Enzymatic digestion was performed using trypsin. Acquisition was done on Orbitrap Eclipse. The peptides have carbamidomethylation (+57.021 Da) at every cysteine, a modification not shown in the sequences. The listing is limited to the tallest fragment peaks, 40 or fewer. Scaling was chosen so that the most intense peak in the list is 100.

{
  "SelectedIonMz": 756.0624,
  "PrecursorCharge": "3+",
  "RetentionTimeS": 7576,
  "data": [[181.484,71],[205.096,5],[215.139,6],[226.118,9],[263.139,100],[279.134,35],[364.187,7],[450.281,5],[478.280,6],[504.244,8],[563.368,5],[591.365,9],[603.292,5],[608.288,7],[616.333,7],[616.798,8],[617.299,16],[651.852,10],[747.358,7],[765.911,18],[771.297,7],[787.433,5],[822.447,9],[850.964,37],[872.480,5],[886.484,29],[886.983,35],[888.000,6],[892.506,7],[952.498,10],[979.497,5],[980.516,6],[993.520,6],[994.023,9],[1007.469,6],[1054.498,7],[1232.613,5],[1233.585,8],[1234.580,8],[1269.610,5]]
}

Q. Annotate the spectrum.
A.
mz,ion
263.139,y2+ +PF
364.187,y3+ +T
478.280,b4+
591.365,b5+ +I
892.506,b8+ +MAV
616.333,b11++ +TTH
651.852,b12++ +A
765.911,b14++ +LD
822.447,b15++ +L
850.964,b16++ +G
886.484,b17++ +A
993.520,b19-H2O++
994.023,b19-NH3++
450.281,a4+
563.368,a5+
886.983,b17++ isotope

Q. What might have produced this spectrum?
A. LLNHIMAVTTHALDLGAMTPF (prob. 99%)